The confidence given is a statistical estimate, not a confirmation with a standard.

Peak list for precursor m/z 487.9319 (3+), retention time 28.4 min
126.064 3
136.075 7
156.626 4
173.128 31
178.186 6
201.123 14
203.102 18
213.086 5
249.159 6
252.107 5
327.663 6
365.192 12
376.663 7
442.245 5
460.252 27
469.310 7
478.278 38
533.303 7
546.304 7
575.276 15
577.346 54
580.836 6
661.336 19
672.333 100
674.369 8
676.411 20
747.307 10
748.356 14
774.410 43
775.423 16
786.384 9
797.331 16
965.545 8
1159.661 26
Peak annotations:
| m/z | ion |
|---|---|
| 460.252 | y4 |
| 575.276 | y5 +D |
| 672.333 | y6 +P |
| 786.384 | y7 +N |
| 252.107 | b2 +HN |
| 365.192 | b3 +L |
| 478.278 | b4 +I |
| 577.346 | b5 +V |
| 676.411 | b6 +V |
| 442.245 | y4-18 |
| 327.663 | y6-18^2 |
| 213.086 | PD internal |
Proposed sequence: HNLIVVNPDTSPR
Confidence in the match: 99%
Modifications: none
Elemental formula: C63H104N20O20
Precursor error: +0.2 ppm
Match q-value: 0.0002
Observed mass: 1460.774 Da
Residues whose order the peaks leave open: H1-N2, T10-R13

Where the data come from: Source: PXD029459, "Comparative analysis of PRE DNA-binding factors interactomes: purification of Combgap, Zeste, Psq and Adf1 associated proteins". The sample derives from Drosophila melanogaster. Sample conditions: strain: S2 cells; material: nuclear extract; extract: immunoprecipitation eluate. Proteolytic enzyme: trypsin. Acquisition was done on Orbitrap Fusion Lumos.